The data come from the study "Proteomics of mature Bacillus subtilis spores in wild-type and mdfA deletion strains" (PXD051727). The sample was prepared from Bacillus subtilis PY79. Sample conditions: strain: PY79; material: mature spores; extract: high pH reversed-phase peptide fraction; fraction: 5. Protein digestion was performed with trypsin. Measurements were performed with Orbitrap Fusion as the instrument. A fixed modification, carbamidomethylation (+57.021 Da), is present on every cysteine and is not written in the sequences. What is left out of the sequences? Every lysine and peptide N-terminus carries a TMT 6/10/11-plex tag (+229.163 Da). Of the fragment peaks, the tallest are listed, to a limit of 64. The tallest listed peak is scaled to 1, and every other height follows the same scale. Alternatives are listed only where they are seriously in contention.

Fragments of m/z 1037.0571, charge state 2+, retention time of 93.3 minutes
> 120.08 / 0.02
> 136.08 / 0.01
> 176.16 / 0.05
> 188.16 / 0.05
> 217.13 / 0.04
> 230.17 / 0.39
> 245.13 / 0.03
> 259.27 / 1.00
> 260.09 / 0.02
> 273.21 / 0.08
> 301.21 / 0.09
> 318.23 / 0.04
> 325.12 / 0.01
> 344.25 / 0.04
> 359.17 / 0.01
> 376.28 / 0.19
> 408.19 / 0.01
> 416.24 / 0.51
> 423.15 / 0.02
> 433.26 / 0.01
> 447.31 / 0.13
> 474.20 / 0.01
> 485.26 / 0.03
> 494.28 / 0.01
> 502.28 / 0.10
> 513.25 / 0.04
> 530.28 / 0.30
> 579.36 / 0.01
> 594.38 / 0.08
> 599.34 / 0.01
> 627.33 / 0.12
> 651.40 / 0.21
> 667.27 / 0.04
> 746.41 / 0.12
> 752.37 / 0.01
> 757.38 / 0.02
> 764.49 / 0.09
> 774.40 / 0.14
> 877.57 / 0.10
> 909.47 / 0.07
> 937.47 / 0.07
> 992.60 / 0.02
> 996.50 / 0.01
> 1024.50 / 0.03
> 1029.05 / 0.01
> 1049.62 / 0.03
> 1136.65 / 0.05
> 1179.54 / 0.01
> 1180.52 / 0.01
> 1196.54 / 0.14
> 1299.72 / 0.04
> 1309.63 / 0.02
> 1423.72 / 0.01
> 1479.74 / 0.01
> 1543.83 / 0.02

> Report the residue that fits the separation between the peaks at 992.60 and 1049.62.
The spacing of 57.02 matches glycine (G), whose residue mass is 57.02.

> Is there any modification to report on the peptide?
No reportable modification.

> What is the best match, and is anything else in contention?
  ADNPFYSGDLLGFAK - almost certain

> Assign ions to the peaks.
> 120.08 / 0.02 [imm(F)]
> 136.08 / 0.01 [imm(Y)]
> 176.16 / 0.05 [?]
> 188.16 / 0.05 [?]
> 217.13 / 0.04 [internal PF-CO]
> 230.17 / 0.39 [cleaved tag]
> 245.13 / 0.03 [internal PF]
> 259.27 / 1.00 [?]
> 260.09 / 0.02 [internal SGD]
> 273.21 / 0.08 [a1]
> 301.21 / 0.09 [b1]
> 318.23 / 0.04 [?]
> 325.12 / 0.01 [?]
> 344.25 / 0.04 [?]
> 359.17 / 0.01 [internal NPF]
> 376.28 / 0.19 [y1]
> 408.19 / 0.01 [internal PFY]
> 416.24 / 0.51 [b2]
> 423.15 / 0.02 [internal YSGD]
> 433.26 / 0.01 [?]
> 447.31 / 0.13 [y2]
> 474.20 / 0.01 [internal DNPF]
> 485.26 / 0.03 [?]
> 494.28 / 0.01 [?]
> 502.28 / 0.10 [a3]
> 513.25 / 0.04 [b3-NH3]
> 530.28 / 0.30 [b3]
> 579.36 / 0.01 [?]
> 594.38 / 0.08 [y3]
> 599.34 / 0.01 [a4]
> 627.33 / 0.12 [b4]
> 651.40 / 0.21 [y4]
> 667.27 / 0.04 [internal PFYSGD]
> 746.41 / 0.12 [a5]
> 752.37 / 0.01 [?]
> 757.38 / 0.02 [b5-NH3]
> 764.49 / 0.09 [y5]
> 774.40 / 0.14 [b5]
> 877.57 / 0.10 [y6]
> 909.47 / 0.07 [a6]
> 937.47 / 0.07 [b6]
> 992.60 / 0.02 [y7]
> 996.50 / 0.01 [a7]
> 1024.50 / 0.03 [b7]
> 1029.05 / 0.01 [?]
> 1049.62 / 0.03 [y8]
> 1136.65 / 0.05 [y9]
> 1179.54 / 0.01 [?]
> 1180.52 / 0.01 [?]
> 1196.54 / 0.14 [b9]
> 1299.72 / 0.04 [y10]
> 1309.63 / 0.02 [b10]
> 1423.72 / 0.01 [?]
> 1479.74 / 0.01 [b12]
> 1543.83 / 0.02 [y12]

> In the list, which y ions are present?
y1, y2, y3, y4, y5, y6, y7, y8, y9, y10 and y12.

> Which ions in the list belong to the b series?
b1, b2, b3, b4, b5, b6, b7, b9, b10 and b12.

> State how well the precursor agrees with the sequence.
Calculated m/z 1037.0565 implies an error of +0.6 ppm.

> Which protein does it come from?
Spore coat protein F (cotF, P23261), residues 77 to 91.